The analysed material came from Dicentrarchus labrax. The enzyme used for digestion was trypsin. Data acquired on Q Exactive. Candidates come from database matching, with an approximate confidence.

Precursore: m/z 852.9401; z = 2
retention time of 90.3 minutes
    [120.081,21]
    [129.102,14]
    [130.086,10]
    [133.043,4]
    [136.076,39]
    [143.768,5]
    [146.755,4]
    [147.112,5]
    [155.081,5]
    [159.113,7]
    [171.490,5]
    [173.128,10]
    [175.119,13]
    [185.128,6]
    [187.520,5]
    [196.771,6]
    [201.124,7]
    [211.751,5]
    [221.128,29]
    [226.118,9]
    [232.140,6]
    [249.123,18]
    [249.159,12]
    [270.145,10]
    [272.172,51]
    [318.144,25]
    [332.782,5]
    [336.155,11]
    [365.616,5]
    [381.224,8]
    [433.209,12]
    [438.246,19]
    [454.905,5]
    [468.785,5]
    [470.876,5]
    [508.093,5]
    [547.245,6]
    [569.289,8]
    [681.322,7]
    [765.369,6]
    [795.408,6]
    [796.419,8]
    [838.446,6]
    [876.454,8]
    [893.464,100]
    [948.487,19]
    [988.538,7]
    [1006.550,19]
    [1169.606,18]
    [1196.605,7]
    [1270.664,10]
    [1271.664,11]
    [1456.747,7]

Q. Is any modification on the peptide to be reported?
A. No reportable modification.

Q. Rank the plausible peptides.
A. TFSVTYIPQVMGPHK
Reliability: high, 99%

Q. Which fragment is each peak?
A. 147.11 y(1) +K | 381.22 y(3) +PH | 438.25 y(4) +G | 569.29 y(5) +M | 796.42 y(7) +QV | 893.46 y(8) +P | 1006.55 y(9) +I | 1169.61 y(10) +Y | 1270.66 y(11) +T | 1456.75 y(13) +SV | 249.12 b(2) +TF | 336.16 b(3) +S | 129.10 y(1)-H2O | 130.09 y(1)-NH3 | 318.14 b(3)-H2O | 681.32 b(6)-H2O | 221.13 a(2) | 155.08 GP internal | 173.13 VT-CO internal | 201.12 VT internal | 226.12 PQ internal | 120.08 immonium F | 136.08 immonium Y | 1271.66 y(11)+i

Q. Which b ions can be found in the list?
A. b2 and b3.

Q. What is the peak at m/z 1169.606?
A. The peak at m/z 1169.606 is assigned to y(10), which represents the last 10 residues (YIPQVMGPHK), charge 1+.